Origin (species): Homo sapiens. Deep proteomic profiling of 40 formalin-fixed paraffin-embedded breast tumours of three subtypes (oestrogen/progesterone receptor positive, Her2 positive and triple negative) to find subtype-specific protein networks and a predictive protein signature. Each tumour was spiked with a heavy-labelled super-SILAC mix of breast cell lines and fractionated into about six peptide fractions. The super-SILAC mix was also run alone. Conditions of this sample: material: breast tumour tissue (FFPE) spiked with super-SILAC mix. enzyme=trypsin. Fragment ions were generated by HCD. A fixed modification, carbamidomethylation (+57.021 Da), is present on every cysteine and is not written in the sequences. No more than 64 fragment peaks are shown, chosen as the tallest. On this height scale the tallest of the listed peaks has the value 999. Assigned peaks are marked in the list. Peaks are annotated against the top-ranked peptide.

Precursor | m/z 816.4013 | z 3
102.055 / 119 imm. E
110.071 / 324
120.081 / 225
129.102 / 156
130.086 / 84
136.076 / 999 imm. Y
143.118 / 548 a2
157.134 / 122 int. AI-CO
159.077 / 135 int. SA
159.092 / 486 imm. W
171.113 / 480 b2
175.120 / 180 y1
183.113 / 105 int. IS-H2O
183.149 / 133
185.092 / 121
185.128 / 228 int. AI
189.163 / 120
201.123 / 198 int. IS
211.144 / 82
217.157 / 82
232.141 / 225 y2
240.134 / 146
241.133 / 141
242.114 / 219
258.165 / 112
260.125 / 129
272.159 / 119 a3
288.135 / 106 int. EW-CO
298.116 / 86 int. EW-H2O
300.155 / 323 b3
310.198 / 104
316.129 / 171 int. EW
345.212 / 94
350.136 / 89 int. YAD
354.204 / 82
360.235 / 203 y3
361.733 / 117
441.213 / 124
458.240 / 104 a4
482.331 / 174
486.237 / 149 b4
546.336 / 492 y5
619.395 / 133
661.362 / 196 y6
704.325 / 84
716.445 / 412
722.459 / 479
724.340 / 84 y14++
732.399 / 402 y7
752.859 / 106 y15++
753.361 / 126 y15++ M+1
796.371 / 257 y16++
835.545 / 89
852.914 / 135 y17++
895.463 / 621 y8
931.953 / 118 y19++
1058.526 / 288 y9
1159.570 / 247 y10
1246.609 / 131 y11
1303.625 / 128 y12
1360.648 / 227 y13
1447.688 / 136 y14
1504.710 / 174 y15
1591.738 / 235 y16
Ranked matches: {"GLEWVSAISGSGGSTYYADSVKGR": 0.99}
Modified residues: none
Chemical formula: C107H163N29O37
Error: +2.3 ppm
Bonds covered: 20 of 23
Protein match: Immunoglobulin heavy variable 3-23 (IGHV3-23, P01764)
Protein positions: 63-86
Taxon: Homo sapiens
Order not fixed by the main ion series: G1-L2, S6-A7, S20-V21